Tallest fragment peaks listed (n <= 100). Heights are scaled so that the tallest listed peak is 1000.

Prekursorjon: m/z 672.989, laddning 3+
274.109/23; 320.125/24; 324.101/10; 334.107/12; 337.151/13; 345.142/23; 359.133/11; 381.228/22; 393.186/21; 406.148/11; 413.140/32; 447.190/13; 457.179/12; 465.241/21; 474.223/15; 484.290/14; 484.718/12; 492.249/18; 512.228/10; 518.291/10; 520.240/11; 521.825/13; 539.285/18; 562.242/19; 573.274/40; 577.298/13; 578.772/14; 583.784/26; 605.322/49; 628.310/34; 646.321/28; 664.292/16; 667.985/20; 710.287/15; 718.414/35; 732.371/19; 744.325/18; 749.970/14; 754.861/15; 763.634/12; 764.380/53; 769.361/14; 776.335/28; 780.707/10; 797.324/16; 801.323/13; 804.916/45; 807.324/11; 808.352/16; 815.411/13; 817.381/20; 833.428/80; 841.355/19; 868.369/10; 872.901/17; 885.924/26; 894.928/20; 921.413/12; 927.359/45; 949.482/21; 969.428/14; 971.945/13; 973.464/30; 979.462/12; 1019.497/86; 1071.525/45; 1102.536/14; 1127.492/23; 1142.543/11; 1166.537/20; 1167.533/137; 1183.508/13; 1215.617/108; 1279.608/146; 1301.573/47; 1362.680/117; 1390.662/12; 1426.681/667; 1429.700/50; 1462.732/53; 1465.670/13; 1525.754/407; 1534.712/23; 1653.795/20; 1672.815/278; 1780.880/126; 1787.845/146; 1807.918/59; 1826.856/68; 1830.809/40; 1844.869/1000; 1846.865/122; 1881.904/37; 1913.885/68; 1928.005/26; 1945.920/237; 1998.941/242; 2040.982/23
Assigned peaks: 1844.869: y(16), 1426.681: y(12), 1525.754: y(13), 1672.815: y(14), 1945.920: y(17), 1787.845: y(15), 1279.608: y(11), 1780.880: y(16)-CH4SO, 1362.680: y(12)-CH4SO, 1215.617: y(11)-CH4SO, 1019.497: y(9), 833.428: y(7), 1826.856: y(16)-H2O, 605.322: y(5), 573.274: b(6)-H2O, 973.464: y(17)²⁺, 885.924: y(15)-NH3²⁺, 320.125: int. GDF, 345.142: b(4), 381.228: y(3), 1166.537: y(10), 754.861: y(13)-NH3²⁺, 1102.536: y(10)-CH4SO, 815.411: y(7)-H2O, 447.190: int. LM[+15.9949]DA, 334.107: int. M[+15.9949]DA, 518.291: y(4)
Sequence: ATGDFVFLM[+15.9949]DADLSHHPK (secure, 99%)
PTMs: oxidation on M9
Chemical formula: C90H133N23O28S
Calculated monoisotopic mass: 2015.9411 Da
Share of listed intensity explained: 65%
Cleavages seen: 13 of 17
Neutral mass: 2015.945 Da
Residues whose order the peaks leave open: D10-A11, D12-L13, H16-K18

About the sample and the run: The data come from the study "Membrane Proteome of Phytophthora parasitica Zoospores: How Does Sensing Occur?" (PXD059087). Species of origin: Phytophthora nicotianae. The sample: material: zoospore flagella membrane fraction; time: zoospore stage; medium: V8 liquid medium, then 2% water agar for 7 days, zoospores released in water; extract: membrane-enriched (Mem-PER), SDS-PAGE gel band in-gel tryptic digest. The protease used was trypsin. Instrument used: timsTOF Pro.